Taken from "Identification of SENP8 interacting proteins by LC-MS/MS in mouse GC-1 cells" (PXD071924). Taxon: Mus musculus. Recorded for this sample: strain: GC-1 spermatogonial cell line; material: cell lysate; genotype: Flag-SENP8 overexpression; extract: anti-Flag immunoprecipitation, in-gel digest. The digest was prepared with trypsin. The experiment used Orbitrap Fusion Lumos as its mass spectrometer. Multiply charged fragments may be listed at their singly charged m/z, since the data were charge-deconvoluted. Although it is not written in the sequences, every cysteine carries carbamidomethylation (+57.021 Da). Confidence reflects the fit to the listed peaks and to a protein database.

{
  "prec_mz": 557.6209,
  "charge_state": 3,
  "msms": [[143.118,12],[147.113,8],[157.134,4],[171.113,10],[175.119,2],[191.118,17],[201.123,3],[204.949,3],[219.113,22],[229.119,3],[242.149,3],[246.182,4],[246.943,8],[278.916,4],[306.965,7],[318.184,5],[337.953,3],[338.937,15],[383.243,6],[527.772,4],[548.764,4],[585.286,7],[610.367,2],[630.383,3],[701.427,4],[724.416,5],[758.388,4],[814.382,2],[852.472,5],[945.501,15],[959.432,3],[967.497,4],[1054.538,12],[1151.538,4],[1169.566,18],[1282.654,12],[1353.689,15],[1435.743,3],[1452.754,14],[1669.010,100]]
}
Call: FAVALDSDQNNIHVK (confidence 99%)
Modifications: none | Chemical formula: C73H115N21O24 | Calculated mass: 1669.8424 Da | Share of listed intensity explained: 51% | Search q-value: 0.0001 | Source protein: Transcription elongation factor SPT5 (Supt5h, O55201) | Protein positions: 581-595 | Protein's organism: Mus musculus | Observed mass: 1669.841 Da | Residues the ladder does not order: F1-A2, N11-I12
Fragment ions: {"143.12": "int(AV-CO)", "147.11": "y1", "171.11": "int(AV)", "191.12": "a2", "201.12": "int(LD-CO)", "219.11": "b2", "229.12": "int(LD)", "246.18": "y2", "318.18": "b3", "383.24": "y3", "527.77": "y9 2+", "585.29": "y10 2+", "610.37": "y5", "724.42": "y6", "852.47": "y7", "967.50": "y8", "1054.54": "y9", "1151.54": "y10-H2O", "1169.57": "y10", "1282.65": "y11", "1353.69": "y12", "1435.74": "y13-NH3", "1452.75": "y13"}